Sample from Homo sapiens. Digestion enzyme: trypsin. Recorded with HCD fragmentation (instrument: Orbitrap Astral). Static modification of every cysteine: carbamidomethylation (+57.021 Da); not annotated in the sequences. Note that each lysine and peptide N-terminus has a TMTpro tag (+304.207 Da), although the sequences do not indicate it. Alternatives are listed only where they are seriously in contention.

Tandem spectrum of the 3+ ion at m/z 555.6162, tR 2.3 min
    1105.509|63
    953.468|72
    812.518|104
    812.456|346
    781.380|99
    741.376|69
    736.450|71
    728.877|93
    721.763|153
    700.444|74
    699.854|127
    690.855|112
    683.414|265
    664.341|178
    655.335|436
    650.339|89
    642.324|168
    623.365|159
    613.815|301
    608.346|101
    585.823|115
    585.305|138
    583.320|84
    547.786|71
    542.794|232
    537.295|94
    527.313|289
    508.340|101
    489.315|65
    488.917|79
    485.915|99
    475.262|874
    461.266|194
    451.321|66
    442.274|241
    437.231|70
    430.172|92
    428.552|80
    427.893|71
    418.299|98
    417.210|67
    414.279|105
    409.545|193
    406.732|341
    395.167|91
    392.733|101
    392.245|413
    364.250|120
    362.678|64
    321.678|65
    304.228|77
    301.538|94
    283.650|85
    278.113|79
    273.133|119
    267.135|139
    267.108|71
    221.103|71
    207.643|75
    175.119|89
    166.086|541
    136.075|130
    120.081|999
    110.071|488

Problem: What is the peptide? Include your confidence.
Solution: HIQEHYGGTATF 0.99

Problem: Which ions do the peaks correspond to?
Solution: immonium H = 110.071; immonium F = 120.081; immonium Y = 136.075; y1 = 166.086; int. EH = 267.108; y2 = 267.135; int. YGG = 278.113; int. QEH = 395.167; b4^2 = 406.732; a1 = 414.279; int. EHY = 430.172; b1 = 442.274; b5^2 = 475.262; b6-H2O^2 = 547.786; b7^2 = 585.305; b8^2 = 613.815; b9-H2O^2 = 655.335; b9^2 = 664.341; b3 = 683.414; b10-H2O^2 = 690.855; b10^2 = 699.854; b11-H2O^2 = 741.376; b4 = 812.456

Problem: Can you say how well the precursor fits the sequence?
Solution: Since the calculated m/z is 555.6166, the error works out to -0.7 ppm.

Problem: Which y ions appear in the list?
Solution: y1 and y2.

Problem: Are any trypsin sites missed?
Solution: Missed sites: 0.

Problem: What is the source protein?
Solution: Galactokinase (GALK1, P51570), residues 367 to 378.